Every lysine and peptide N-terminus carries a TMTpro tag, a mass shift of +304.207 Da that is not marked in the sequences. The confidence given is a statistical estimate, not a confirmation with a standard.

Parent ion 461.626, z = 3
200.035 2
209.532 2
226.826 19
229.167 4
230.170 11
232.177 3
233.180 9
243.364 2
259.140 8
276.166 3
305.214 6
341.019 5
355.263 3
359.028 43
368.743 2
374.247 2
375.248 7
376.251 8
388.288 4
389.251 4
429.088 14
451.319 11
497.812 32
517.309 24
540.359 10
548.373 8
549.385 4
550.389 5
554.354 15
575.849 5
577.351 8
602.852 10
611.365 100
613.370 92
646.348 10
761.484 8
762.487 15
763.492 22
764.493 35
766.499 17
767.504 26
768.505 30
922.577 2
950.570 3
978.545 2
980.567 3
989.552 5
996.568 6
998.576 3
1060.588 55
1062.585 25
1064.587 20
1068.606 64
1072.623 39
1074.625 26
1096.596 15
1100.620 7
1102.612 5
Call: KEAGLTR
Assignment confidence: good, 90%
Other possibilities: none in contention
PTMs: only the fixed ones
Chemical formula: C48[13C]14H109N13[15N]4O17
Calculated mass: 1381.8538 Da
Matched intensity: 11%
Bond coverage: 4 of 6
Protein's organism: Bdellovibrio bacteriovorus
Measured neutral mass: 1381.856 Da
Fragment ions:
276.166,y2
389.251,y3
517.309,y5
646.348,y6
497.812,b4++
554.354,b5++
259.140,y2-NH3
305.214,intact tag

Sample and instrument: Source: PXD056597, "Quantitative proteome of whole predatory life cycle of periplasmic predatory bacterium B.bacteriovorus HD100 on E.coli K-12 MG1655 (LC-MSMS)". The sample under study is from Bdellovibrio bacteriovorus HD100. Conditions of this sample: strain: HD100 and K-12 MG1655; material: cell pellet; genotype: wild type; medium: Ca/HEPES buffer. Proteins were cut into peptides with trypsin. Analysis was carried out on Orbitrap Fusion Lumos.